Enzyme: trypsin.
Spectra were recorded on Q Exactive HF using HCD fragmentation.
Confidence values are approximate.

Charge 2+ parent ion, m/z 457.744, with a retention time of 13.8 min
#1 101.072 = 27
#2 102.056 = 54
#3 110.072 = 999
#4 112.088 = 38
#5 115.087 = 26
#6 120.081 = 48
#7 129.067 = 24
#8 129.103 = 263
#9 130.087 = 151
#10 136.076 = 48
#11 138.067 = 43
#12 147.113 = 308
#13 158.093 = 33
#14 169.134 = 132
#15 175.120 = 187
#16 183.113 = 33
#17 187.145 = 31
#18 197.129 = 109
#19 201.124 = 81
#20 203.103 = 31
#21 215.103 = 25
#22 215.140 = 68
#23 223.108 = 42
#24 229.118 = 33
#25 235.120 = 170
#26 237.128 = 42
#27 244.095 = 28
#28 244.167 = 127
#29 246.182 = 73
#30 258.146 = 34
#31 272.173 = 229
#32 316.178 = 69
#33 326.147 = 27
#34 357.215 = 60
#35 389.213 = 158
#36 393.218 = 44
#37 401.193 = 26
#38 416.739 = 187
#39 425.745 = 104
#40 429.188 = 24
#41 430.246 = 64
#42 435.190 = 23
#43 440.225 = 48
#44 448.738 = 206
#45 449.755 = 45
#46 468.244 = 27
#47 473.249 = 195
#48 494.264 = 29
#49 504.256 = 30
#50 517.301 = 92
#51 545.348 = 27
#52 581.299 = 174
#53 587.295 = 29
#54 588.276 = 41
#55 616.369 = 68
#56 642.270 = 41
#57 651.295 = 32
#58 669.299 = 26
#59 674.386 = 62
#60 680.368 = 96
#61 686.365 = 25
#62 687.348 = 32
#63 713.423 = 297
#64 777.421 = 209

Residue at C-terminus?
R (arginine).

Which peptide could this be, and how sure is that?
HPHRDPR, 90%

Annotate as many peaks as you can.
110.072 -> imm. H; 272.173 -> y2; 777.421 -> y6; 448.738 -> parent-H2O^2; 175.120 -> y1; 235.120 -> b2; 389.213 -> y6^2; 680.368 -> y5; 112.088 -> imm. R-NH3; 158.093 -> y1-NH3

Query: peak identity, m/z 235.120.
Identity of m/z 235.120: b2 - the first 2 residues (HP), charge 1+.